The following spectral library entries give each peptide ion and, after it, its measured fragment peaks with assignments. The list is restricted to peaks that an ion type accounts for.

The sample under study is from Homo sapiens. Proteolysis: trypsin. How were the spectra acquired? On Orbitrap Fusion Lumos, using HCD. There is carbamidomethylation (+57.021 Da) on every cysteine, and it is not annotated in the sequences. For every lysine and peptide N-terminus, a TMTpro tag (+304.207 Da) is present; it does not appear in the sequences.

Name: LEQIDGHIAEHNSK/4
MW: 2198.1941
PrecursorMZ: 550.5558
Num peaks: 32
110.071 82 immonium H
195.087 18 int(GH)
305.214 26 whole tag
308.171 11 int(GHI)
310.114 26 int(DGH)
390.304 12 a1
395.231 14 y4²⁺
418.298 70 b1
423.198 17 int(IDGH)
451.320 52 y1
495.270 15 y6²⁺
538.352 73 y2
547.341 98 b2
605.841 23 b8²⁺
620.341 9 y8²⁺
635.369 11 y3-NH3
641.360 22 b9²⁺
647.405 10 a3
648.853 22 y9²⁺
652.395 47 y3
675.400 100 b3
697.364 10 b10-NH3²⁺
697.855 14 y10-NH3²⁺
705.881 41 b10²⁺
706.370 36 y10²⁺
762.908 12 y11²⁺
788.483 11 b4
789.454 22 y4
903.510 24 b5
918.495 12 y5
960.532 33 b6
989.533 23 y6
Posterior probability: 0.99

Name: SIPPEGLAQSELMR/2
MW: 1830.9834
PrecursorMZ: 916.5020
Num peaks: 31
175.119 5 y1
289.132 1 y2-NH3
305.214 3 whole tag
364.251 3 a1
392.246 47 b1
419.243 5 y3
477.336 15 a2
487.320 10 b2-H2O
494.260 2 int(PPEGL)
505.331 41 b2
565.297 2 int(PPEGLA)
602.383 2 b3
615.811 3 y11²⁺
635.318 2 y5
664.337 18 y12²⁺
763.376 2 y6
828.478 3 b5
834.414 4 y7
885.501 2 b6
907.496 4 parent-H2O²⁺
947.498 2 y8
998.584 3 b7
1004.519 18 y9
1069.621 2 b8
1133.562 4 y10
1197.681 2 b9
1230.615 16 y11
1309.658 5 y12-H2O
1310.642 7 y12-NH3
1327.668 100 y12
1440.752 11 y13
Posterior probability: 0.99

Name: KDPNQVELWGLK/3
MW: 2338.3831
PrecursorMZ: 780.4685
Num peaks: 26
159.092 9 immonium W
305.215 16 whole tag
369.263 6 b1²⁺
426.776 92 b2²⁺
451.321 78 y1
452.283 6 y5-NH3²⁺
532.323 17 b4²⁺
564.404 19 y2
596.353 65 b5²⁺
621.426 96 y3
645.888 38 b6²⁺
701.897 7 b7-NH3²⁺
710.409 100 b7²⁺
737.517 11 b1
766.951 59 b8²⁺
774.794 13 parent-NH3³⁺
807.506 63 y4
852.545 35 b2
859.989 8 b9²⁺
888.500 12 b10²⁺
920.590 26 y5
1049.634 27 y6
1148.699 11 y7
1191.701 6 b5
1419.816 6 b7
1487.855 22 y10
Posterior probability: 0.99